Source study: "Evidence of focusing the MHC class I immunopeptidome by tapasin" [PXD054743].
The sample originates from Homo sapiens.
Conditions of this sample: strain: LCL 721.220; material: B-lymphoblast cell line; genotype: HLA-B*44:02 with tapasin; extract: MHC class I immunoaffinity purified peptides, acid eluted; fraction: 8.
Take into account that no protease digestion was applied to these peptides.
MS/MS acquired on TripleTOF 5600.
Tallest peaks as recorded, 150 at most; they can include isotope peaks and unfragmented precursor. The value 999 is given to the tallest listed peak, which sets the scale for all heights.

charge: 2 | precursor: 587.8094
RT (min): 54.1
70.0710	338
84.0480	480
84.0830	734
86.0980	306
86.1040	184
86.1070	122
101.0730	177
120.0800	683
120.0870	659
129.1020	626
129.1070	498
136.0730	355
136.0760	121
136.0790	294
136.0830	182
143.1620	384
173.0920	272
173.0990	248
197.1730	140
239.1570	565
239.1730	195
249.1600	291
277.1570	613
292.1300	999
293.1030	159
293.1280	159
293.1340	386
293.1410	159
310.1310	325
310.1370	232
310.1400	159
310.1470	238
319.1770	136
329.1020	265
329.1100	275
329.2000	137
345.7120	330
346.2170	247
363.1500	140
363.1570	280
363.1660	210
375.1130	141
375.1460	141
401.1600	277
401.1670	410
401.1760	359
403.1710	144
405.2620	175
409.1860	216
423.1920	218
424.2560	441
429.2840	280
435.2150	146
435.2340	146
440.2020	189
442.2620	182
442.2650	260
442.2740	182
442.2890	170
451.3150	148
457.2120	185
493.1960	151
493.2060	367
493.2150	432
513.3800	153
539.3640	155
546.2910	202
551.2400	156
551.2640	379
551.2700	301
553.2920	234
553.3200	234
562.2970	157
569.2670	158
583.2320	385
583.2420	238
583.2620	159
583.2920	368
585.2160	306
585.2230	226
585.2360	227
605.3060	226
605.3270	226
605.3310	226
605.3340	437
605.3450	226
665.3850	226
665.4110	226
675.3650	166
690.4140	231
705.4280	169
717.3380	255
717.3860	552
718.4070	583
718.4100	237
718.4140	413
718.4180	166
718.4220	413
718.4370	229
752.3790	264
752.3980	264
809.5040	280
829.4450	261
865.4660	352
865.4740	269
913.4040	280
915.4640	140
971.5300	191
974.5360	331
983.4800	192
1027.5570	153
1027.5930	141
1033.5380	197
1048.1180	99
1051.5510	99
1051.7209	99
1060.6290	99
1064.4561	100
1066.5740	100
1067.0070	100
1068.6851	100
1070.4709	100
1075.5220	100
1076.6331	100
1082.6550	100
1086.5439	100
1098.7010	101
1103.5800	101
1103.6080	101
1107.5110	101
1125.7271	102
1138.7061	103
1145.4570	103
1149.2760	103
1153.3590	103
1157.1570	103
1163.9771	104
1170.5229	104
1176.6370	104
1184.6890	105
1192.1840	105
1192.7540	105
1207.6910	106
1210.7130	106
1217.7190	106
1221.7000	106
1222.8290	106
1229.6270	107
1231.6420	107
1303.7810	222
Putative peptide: AEKLYLFQY [90%]
Calculated mass: 1173.6070 Da | Precursor error: -2.4 ppm | Protein match: DNA-directed RNA polymerase III subunit RPC5 (POLR3E, Q9NVU0) | Location: 22-30 | Protein's organism: Homo sapiens | Stretches of unproven order: K3-L4, Q8-Y9
Ion assignments: immonium L/I 86.0980 | immonium F 120.0800 | immonium Y 136.0730 | a2 173.0920 | y2-H2O 292.1300 | y2-H2O isotope 293.1340 | y2 310.1400 | b4-H2O 424.2560 | b4 442.2650 | y3 457.2120 | b5 605.3310 | a6 690.4140 | b6 718.4140 | b7 865.4740 | y7 974.5360 | y8-NH3 1086.5439 | y8 1103.5800